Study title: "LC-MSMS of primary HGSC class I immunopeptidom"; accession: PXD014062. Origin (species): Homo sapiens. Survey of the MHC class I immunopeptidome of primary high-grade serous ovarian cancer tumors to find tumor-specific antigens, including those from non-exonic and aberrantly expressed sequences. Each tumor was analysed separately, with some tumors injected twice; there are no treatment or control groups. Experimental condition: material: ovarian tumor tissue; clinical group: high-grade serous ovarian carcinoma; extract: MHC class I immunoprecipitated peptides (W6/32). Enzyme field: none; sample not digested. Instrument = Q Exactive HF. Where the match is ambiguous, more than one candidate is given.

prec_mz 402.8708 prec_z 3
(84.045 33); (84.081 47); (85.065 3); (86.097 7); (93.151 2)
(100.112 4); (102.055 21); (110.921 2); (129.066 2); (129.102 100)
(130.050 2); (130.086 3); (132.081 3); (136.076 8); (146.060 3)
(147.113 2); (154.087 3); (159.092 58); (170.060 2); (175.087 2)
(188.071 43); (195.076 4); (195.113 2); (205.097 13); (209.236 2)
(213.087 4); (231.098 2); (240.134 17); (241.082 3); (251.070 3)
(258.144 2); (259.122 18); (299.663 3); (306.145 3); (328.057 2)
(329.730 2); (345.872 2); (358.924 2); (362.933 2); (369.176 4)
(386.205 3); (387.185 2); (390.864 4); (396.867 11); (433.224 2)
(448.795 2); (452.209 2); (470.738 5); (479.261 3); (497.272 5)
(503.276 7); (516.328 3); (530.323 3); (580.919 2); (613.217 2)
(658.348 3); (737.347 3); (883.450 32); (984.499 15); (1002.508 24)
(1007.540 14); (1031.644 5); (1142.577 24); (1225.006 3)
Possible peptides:
#1 EEKKEEKTW (0.98)
PTMs: none
Formula: C53H83N13O19
Backbone bonds with an ion: 4 of 8
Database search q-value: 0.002
Protein match: Angiomotin-like protein 1 (AMOTL1, Q8IY63)
Taxon: Homo sapiens
Neutral mass: 1205.591 Da
Matched peaks: 159.09 is immonium W, 84.08 is immonium K-NH3, 84.05 is immonium E-H2O, 883.45 is b7-H2O, 1002.51 is b8, 102.06 is a1, 984.50 is b8-H2O, 205.10 is y1, 396.87 is precursor-H2O^3, 497.27 is b4-H2O, 369.18 is b3-H2O, 241.08 is b2-H2O, 306.15 is y2, 258.14 is b4^2, 387.19 is b3, 231.10 is a2